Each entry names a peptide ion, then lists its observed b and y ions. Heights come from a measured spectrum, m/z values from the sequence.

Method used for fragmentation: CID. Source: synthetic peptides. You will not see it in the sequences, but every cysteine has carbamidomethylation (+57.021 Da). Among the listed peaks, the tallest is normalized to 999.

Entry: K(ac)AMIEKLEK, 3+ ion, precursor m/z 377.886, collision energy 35
147.113 160 y1
195.123 30 y3++
242.150 300 b2
259.171 160 y4++
276.155 50 y2
323.692 30 y5++
372.210 70 b6++
373.190 120 b3
380.234 20 y6++
389.239 320 y3
428.752 60 b7++
445.754 929 y7++
481.273 999 y8++
486.274 200 b4
493.273 220 b8++
517.334 180 y4
615.317 140 b5
646.377 180 y5
743.412 50 b6
759.461 120 y6
856.496 50 b7

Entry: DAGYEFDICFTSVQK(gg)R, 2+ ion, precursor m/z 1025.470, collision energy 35
407.156 20 b4
417.257 90 y2
536.199 60 b5
545.315 250 y3
570.285 70 y8++
626.827 30 y9++
644.384 130 y4
683.267 80 b6
684.340 10 y10++
731.416 450 y5
757.875 80 y11++
798.294 170 b7
822.396 120 y12++
832.464 400 y6
903.928 100 y13++
911.378 340 b8
932.438 390 y14++
938.415 30 b15++
967.957 979 y15++
979.532 440 y7
1071.409 80 b9
1139.563 999 y8
1218.477 100 b10
1252.647 360 y9
1319.525 120 b11
1367.674 380 y10
1406.557 30 b12
1505.625 70 b13
1514.742 230 y11
1633.684 40 b14
1643.785 130 y12
1875.822 60 b15

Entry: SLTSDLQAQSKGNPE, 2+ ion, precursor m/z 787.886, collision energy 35
245.113 340 y2
359.156 10 y3
416.178 30 y4
504.230 20 b5
544.273 70 y5
580.301 10 b11++
593.789 20 y11++
608.812 20 b12++
617.314 50 b6
631.305 140 y6
637.305 40 y12++
665.833 110 b13++
687.828 80 y13++
714.360 340 b14++
744.370 30 y14++
745.373 70 b7
759.363 110 y7
816.410 50 b8
830.400 150 y8
944.468 80 b9
958.459 80 y9
1031.500 50 b10
1071.543 50 y10
1159.595 70 b11
1186.570 40 y11
1216.617 30 b12
1273.602 10 y12
1330.660 999 b13

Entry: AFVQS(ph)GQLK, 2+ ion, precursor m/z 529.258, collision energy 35
219.113 669 b2
260.197 140 y2
306.641 10 y5++
318.181 340 b3
370.671 170 y6++
388.255 60 y3
420.205 999 y7++
445.277 190 y4
446.240 110 b4
493.739 330 y8++
612.275 490 y5
613.238 160 b5
670.260 20 b6
740.334 430 y6
798.318 90 b7
839.402 879 y7
911.402 130 b8